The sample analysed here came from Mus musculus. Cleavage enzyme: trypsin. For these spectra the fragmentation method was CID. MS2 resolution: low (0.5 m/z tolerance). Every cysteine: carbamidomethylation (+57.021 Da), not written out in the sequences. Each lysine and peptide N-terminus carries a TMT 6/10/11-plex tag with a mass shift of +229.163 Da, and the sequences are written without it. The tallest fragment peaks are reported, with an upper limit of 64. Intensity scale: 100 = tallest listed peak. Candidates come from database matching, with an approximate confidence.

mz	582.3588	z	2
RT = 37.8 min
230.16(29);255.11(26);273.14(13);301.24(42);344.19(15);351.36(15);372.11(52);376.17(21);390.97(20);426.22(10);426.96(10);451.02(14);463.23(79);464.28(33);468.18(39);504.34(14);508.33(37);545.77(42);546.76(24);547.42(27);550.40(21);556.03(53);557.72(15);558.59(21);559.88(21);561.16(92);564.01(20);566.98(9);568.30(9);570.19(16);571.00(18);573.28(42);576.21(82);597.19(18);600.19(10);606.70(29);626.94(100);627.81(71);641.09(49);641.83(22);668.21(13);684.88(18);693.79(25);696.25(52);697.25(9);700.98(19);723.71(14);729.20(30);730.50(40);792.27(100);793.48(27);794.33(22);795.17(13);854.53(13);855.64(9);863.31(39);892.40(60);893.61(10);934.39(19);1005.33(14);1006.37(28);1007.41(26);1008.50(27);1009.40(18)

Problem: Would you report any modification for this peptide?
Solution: The answer is no.

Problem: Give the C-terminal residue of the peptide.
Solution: Arginine [R].

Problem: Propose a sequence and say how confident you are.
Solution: AAPQVPVPR
How sure: very strong, 99%

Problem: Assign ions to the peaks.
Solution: 468.18 = y4, 792.27 = y7, 863.31 = y8, 301.24 = b1, 372.11 = b2, 597.19 = b4, 696.25 = b5, 892.40 = b7, 255.11 = y2-17, 273.14 = a1, 344.19 = a2, 451.02 = b3-18 or y4-17, 573.28 = p-18^2, 697.25 = b5 13C